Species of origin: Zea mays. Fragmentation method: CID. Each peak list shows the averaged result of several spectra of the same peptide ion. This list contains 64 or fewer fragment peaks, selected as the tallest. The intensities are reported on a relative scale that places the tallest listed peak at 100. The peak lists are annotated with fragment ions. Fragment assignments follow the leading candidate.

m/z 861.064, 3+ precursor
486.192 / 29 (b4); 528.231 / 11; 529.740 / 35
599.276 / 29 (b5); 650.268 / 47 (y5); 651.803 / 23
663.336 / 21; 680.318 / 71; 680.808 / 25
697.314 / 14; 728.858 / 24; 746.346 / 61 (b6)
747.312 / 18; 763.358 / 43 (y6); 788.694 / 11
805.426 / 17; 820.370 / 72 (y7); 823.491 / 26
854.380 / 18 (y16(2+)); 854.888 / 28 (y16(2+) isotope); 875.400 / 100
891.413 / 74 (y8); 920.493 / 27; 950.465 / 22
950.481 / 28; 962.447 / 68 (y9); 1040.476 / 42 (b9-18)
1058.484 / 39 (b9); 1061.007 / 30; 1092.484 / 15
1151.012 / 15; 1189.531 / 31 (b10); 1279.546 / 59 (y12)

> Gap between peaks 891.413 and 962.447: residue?
Taking the difference yields 71.034, in agreement with alanine (A), residue mass 71.037.

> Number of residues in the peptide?
It contains 23 residues.

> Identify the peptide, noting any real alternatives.
C[+57.0215]PEVLFQPSMIGMEAAGIHETTY
Confidence in the match: almost certain